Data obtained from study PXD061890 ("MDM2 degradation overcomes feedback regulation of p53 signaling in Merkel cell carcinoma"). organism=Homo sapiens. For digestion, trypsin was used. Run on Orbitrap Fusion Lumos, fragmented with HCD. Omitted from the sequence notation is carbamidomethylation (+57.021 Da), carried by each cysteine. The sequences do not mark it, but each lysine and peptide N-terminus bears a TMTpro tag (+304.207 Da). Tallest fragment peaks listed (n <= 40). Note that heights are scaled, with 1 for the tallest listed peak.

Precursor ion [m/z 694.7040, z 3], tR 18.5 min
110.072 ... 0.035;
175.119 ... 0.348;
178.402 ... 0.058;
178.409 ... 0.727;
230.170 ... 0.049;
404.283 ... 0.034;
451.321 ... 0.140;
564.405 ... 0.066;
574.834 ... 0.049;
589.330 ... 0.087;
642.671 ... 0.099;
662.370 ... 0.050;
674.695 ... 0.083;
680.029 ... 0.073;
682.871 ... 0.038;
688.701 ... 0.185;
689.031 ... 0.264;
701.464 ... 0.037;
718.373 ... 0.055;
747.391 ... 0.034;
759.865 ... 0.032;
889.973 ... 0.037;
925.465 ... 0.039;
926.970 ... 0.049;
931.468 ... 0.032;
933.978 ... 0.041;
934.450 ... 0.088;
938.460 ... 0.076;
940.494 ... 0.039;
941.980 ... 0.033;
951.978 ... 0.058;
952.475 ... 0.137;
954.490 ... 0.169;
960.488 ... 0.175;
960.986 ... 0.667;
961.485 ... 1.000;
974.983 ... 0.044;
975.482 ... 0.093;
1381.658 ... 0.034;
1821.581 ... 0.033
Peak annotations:
- y1, 175.119
- y5, 589.330
- y6, 718.373
- y8, 934.450
- b4(2+), 574.834
- b6(2+), 682.871
- b7(2+), 747.391
- b10(2+), 889.973
- b11(2+), 954.490
- precursor-18(3+), 688.701
- precursor-17(3+), 689.031
Putative peptide: YKPESEELTAER with a sodium ion in place of a proton (+21.982 Da); the site is not settled
Confidence in the match: uncertain, 40%
Other possibilities: anything else [uncertain, 60%]
Measured neutral mass: 2081.090 Da